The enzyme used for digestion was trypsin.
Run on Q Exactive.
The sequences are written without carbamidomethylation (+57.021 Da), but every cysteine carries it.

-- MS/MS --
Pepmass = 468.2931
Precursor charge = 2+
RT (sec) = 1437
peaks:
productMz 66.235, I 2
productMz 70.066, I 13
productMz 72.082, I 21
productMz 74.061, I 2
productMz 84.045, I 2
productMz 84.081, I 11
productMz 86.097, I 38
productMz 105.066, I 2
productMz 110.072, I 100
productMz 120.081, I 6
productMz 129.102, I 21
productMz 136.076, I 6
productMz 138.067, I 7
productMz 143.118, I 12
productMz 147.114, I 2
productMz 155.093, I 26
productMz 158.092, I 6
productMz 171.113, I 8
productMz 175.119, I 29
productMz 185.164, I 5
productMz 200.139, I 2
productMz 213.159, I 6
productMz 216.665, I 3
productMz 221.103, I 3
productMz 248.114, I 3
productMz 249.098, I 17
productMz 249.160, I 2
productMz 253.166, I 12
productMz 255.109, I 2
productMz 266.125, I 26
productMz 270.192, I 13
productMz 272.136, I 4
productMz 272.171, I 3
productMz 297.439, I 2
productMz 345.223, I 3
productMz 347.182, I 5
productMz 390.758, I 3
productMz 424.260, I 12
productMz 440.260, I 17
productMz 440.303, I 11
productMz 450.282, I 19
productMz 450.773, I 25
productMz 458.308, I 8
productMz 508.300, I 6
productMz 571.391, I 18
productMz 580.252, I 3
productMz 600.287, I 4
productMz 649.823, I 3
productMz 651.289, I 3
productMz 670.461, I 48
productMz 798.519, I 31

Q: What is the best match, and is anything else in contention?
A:
  HQVILAVR, probability 0.99

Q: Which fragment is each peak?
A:
72.08 immonium V
84.05 immonium Q-NH3
86.10 immonium L/I
110.07 immonium H
143.12 int AV-CO
158.09 y1-NH3
171.11 int AV
175.12 y1
185.16 int VI-CO
213.16 int VI
248.11 b2-H2O
249.10 b2-NH3
266.13 b2
345.22 y3
347.18 b3-H2O
458.31 y4
571.39 y5
670.46 y6
798.52 y7

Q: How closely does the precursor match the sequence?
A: Taking 468.2929 as the calculated m/z, the error equals +0.4 ppm.

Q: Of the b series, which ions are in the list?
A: b2.